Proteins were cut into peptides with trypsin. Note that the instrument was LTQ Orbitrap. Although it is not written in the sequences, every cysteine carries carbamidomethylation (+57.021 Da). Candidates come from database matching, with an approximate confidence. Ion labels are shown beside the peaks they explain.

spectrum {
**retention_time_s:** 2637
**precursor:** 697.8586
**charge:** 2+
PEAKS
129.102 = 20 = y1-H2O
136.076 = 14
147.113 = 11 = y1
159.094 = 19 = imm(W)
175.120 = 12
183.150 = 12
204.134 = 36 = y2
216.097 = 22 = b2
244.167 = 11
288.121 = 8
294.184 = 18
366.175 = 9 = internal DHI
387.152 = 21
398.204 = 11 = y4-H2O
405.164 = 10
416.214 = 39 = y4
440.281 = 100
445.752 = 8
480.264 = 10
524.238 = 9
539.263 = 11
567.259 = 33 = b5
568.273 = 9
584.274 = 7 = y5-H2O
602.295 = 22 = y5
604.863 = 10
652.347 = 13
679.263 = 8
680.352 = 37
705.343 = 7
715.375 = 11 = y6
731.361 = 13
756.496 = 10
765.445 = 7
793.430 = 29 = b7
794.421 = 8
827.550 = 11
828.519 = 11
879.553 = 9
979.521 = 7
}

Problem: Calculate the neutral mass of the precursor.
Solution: It is 1393.703 Da, since (m/z − 1.00728) × 2 gives that value.

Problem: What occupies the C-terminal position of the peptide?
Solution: Lysine (K).

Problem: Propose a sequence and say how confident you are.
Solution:
  SQVDHIIWPDGK - 99%

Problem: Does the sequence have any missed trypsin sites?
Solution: Count: 0.

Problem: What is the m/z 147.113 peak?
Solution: That peak, m/z 147.113, is y1: the last residue (K), charge 1+.

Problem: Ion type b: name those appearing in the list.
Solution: b2, b5 and b7.